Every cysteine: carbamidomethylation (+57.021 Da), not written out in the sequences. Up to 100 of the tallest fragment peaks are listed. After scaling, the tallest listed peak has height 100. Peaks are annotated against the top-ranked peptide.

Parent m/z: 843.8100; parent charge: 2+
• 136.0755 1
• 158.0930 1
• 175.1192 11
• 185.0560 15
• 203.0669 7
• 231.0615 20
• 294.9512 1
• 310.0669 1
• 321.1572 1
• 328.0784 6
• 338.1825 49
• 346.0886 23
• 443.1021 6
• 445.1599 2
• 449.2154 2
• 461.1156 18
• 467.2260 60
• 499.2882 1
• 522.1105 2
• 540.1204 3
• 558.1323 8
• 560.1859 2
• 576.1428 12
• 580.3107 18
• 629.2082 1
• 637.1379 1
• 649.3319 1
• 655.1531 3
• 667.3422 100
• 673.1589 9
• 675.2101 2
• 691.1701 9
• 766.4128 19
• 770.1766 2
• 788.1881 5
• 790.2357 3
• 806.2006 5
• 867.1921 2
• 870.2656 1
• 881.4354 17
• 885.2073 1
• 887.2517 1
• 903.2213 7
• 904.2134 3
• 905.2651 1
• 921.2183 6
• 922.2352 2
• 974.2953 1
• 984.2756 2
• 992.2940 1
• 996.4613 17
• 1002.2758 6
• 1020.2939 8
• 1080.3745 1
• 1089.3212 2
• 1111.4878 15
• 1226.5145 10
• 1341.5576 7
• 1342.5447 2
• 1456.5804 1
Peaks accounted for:
136.0755,imm. Y
158.0930,y1-NH3
175.1192,y1
203.0669,a2
231.0615,b2
321.1572,y2-NH3
328.0784,b3-H2O
338.1825,y2
346.0886,b3
443.1021,b4-H2O
445.1599,internal-DDDV
449.2154,y3-H2O
461.1156,b4
467.2260,y3
558.1323,b5-H2O
576.1428,b5
580.3107,y4
649.3319,y5-H2O
667.3422,y5
673.1589,b6-H2O
691.1701,b6
766.4128,y6
788.1881,b7-H2O
806.2006,b7
881.4354,y7
903.2213,b8-H2O
921.2183,b8
992.2940,a9
996.4613,y8
1002.2758,b9-H2O
1020.2939,b9
1089.3212,b10-H2O
1111.4878,y9
1226.5145,y10
1341.5576,y11
1456.5804,y12
Matches:
  DDDDDDDDVSIEYR (strong)
Modified residues: none
Elemental formula: C66H95N17O35
Calculated monoisotopic mass: 1685.6176 Da
Precursor error: -7.2 ppm
Backbone bonds with an ion: 12 of 13
Precursor neutral mass: 1685.605 Da
Order taken from the database: none

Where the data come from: The biological source of the sample is Homo sapiens. Precursor fragmentation: HCD.